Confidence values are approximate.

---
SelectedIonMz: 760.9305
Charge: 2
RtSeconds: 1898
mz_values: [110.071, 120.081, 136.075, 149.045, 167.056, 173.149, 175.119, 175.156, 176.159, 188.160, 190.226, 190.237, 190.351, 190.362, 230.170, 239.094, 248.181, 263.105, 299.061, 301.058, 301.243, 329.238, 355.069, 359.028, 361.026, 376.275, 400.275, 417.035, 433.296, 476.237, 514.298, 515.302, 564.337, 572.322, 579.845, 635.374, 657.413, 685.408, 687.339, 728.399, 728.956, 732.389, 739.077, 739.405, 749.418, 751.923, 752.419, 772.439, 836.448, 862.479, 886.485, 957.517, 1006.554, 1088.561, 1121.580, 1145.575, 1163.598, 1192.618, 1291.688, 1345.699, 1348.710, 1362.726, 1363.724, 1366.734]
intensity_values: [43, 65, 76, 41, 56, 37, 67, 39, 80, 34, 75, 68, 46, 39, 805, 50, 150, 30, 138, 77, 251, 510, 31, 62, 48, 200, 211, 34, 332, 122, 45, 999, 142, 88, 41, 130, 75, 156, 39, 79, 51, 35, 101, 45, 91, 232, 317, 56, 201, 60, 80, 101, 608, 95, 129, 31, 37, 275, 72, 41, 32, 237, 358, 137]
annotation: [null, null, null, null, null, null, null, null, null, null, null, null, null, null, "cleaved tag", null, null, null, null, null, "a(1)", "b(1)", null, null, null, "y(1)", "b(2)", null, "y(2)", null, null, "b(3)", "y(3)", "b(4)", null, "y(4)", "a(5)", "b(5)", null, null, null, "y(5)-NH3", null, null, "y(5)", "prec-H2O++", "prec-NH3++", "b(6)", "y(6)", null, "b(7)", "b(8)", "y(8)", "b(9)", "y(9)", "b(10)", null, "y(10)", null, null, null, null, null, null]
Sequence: [TMT6plex]-VADGLSNAMGK[TMT6plex]
Est. probability: 99%
Other possibilities: nothing close
Chemical formula: C59[13C]8H115N15[15N]2O20S; Mass error: +2.0 ppm; From protein: Transcriptional regulator (DQK91_02595, A0A6P1ZN94)

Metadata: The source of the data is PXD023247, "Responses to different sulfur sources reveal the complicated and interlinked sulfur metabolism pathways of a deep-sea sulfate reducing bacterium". Sample from Oceanidesulfovibrio marinus. Sample details: run type: fraction series; strain: CS1; material: cells. Proteins were digested with trypsin. How were the spectra acquired? On Q Exactive Plus, using HCD.